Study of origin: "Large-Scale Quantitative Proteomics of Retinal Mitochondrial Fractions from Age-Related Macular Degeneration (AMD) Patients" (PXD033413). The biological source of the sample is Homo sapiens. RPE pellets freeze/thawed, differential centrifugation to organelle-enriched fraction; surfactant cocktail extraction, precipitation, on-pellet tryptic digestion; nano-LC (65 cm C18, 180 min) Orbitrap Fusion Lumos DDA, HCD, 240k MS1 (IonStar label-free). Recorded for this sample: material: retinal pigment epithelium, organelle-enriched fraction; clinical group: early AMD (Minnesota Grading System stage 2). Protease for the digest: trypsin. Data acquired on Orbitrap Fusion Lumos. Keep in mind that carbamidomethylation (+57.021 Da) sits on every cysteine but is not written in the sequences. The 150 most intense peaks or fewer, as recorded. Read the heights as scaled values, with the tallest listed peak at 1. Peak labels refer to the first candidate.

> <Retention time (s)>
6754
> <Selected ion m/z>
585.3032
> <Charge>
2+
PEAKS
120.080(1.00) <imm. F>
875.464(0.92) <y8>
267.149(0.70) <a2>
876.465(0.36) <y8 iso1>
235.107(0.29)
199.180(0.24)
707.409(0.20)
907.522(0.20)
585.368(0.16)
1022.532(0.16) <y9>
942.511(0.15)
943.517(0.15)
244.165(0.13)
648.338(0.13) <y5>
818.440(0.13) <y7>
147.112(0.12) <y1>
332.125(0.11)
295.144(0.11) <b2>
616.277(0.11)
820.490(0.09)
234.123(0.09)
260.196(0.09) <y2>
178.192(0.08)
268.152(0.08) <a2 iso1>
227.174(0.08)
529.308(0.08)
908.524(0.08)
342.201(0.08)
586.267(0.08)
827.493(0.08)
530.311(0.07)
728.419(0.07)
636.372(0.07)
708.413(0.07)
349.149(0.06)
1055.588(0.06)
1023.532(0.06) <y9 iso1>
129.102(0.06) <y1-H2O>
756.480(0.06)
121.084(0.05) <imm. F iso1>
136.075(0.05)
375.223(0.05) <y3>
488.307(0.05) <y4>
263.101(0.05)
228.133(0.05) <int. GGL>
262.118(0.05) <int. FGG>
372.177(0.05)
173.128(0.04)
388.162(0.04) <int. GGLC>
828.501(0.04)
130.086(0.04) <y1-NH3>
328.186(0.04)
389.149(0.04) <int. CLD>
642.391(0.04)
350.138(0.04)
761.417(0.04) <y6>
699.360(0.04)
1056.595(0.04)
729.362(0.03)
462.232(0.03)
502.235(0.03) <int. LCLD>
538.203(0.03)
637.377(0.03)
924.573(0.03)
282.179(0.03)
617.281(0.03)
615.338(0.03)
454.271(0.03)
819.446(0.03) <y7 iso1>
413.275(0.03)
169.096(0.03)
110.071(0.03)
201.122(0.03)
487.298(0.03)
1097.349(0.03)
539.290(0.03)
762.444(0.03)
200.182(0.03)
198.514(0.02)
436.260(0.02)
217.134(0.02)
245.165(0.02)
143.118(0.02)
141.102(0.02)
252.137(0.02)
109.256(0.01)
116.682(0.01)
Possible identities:
- FFGGLCLDIK (firm, 99%)
Formula: C55H84N12O14S | Precursor error: -2.8 ppm | Intensity explained: 52% | Backbone bonds with an ion: 9 of 9 | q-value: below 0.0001 | Protein's organism: Homo sapiens | Precursor neutral mass: 1168.592 Da
Probably co-isolated: ILDVLEEIPK, charge 2, m/z 584.84; its peaks: b2 227.174, y2 244.165, b3 342.201, y6 728.419, y8 942.511, y9 1055.588